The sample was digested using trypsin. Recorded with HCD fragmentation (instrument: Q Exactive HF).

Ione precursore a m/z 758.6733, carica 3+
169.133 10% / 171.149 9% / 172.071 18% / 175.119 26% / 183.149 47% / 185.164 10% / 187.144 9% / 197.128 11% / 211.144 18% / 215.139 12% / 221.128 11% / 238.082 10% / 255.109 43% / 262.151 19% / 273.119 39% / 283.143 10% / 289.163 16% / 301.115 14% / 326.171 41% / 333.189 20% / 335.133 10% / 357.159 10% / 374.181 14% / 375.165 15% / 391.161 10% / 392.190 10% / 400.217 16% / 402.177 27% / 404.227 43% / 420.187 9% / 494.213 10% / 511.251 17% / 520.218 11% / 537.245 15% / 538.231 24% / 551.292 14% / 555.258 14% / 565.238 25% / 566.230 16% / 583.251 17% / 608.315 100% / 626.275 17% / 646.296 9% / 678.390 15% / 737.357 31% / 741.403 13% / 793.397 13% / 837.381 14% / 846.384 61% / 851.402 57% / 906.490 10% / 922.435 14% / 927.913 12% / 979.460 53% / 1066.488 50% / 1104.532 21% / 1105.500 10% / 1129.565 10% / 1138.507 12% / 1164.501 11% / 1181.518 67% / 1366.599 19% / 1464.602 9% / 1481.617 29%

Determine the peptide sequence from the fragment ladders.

Taking the precursor at m/z 758.6733 with its charge of 3+, we get a neutral mass of 2272.998 Da.

The y-ion series, read from the C-terminus, with a start of 19.018 (water plus a proton):
y1 175.119: +156.101 = R
y2 262.151: +87.032 = S
y3 333.189: +71.038 = A
y4 404.227: +71.038 = A
y5 551.292: +147.065 = F
y6 608.315: +57.023 = G
y7 737.357: +129.042 = E
y8 851.402: +114.045 = N
y9 922.435: +71.033 = A
y10 979.460: +57.025 = G
y11 1066.488: +87.028 = S
y12 1181.518: +115.030 = maybe D
y14 1366.599: +185.081 = perhaps A + N, or G + Q (order unknown)
y15 1481.617: +115.018 = D
Mass difference, last y ion to MH+: 792.39 = an unassigned stretch

b ladder (N-terminus first), start = proton (1.007):
b2 172.071: +171.064 = perhaps G + N (order unknown)
b3 273.119: +101.048 = T
b4 420.187: +147.068 = F
b5 583.251: +163.064 = Y

b 583.251 plus y 1481.617 differs from the neutral mass plus two protons by 210.14 = perhaps L/I + P (order unknown)

Together the steps give [171.064]TFY[210.14]D[185.081][115.030]SGANEGFAASR, with each open stretch written as its mass.

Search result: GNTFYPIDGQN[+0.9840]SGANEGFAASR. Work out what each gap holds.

171.064 = GN (calculated 171.064)
210.14 = PI (calculated 210.137)
185.081 = GQ (calculated 185.080)
115.030 = N[+0.9840] (calculated 115.027)
Total: 2272.999 Da calculated, 2272.998 Da from the precursor.

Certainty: 98%
What each peak is:
172.071,b_2
175.119,y_1
183.149,internal PI-CO
211.144,internal PI
255.109,b_3-H2O
262.151,y_2
273.119,b_3
301.115,internal DGQ
326.171,internal PID
333.189,y_3
392.190,a_4
402.177,b_4-H2O
404.227,y_4
420.187,b_4
511.251,internal PIDGQ
551.292,y_5
555.258,a_5
565.238,b_5-H2O
566.230,b_5-NH3
583.251,b_5
608.315,y_6
626.275,internal PIDGQN[+0.9840]
737.357,y_7
837.381,y_17-H2O++
846.384,y_17++
851.402,y_8
922.435,y_9
927.913,y_18++
979.460,y_10
1066.488,y_11
1164.501,y_12-NH3
1181.518,y_12
1366.599,y_14
1464.602,y_15-NH3
1481.617,y_15